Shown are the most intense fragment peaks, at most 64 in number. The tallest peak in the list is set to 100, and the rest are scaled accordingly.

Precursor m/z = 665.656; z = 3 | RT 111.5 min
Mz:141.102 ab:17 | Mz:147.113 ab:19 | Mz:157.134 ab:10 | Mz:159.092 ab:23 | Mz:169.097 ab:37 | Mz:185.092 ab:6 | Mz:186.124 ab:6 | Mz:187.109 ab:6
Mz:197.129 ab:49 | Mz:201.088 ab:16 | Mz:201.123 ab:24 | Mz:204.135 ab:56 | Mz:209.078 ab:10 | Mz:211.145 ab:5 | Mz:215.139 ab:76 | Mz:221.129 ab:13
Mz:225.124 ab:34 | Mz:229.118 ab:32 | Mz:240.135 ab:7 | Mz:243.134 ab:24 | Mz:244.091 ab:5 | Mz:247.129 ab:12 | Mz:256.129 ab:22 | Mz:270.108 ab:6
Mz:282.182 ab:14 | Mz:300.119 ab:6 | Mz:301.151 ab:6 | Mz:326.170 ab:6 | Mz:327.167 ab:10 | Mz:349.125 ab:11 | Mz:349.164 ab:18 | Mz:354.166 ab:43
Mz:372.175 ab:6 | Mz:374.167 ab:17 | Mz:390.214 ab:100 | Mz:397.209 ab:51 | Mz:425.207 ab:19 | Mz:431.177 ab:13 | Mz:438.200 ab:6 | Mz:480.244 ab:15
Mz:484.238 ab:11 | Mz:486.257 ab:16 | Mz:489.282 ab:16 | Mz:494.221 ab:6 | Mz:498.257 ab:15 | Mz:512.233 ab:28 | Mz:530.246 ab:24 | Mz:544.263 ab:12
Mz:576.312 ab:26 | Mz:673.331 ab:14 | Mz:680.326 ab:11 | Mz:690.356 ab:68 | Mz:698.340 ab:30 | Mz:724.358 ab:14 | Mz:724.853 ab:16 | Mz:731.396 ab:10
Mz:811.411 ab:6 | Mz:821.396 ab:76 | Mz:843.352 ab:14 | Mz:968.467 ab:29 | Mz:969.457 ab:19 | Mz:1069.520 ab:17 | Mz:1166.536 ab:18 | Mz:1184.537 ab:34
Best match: EIEASPAIDTFMNSVWGK, very strong, 99%
Modifications: none
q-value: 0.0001
Protein match: Ribosomal protein L14 (GL50803_0014091, A8B4F8)
Residues: 76-93
Precursor neutral mass: 1993.946 Da
Fragment annotation:
  141.102 PA-CO internal
  147.113 y1
  159.092 Imm-W
  169.097 PA internal
  185.092 SP internal
  186.124 y2-H2O
  187.109 y2-NH3
  201.088 EA internal
  201.123 ID-CO internal
  204.135 y2
  215.139 a2
  225.124 b2-H2O
  229.118 ID internal
  243.134 b2
  256.129 ASP internal
  282.182 PAI internal
  301.151 NSV internal
  327.167 ASPA internal
  354.166 b3-H2O
  372.175 b3
  390.214 y3
  397.209 PAID internal
  425.207 b4-H2O
  489.282 y4
  498.257 PAIDT internal
  512.233 b5-H2O
  530.246 b5
  576.312 y5
  673.331 y6-NH3
  680.326 b7-H2O
  690.356 y6
  698.340 b7
  724.358 y13-H2O(2+)
  724.853 y13-NH3(2+)
  811.411 b8
  821.396 y7
  968.467 y8
  1069.520 y9
  1166.536 y10-H2O
  1184.537 y10

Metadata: The sample comes from Giardia lamblia ATCC 50803. The sample: material: trophozoite cells; medium: TYI-S-33; strain: WB-C6; genotype: parental, metronidazole sensitive. The peptides come from proteins digested with trypsin. The mass spectrometer used was Q Exactive Plus, with HCD as the fragmentation method.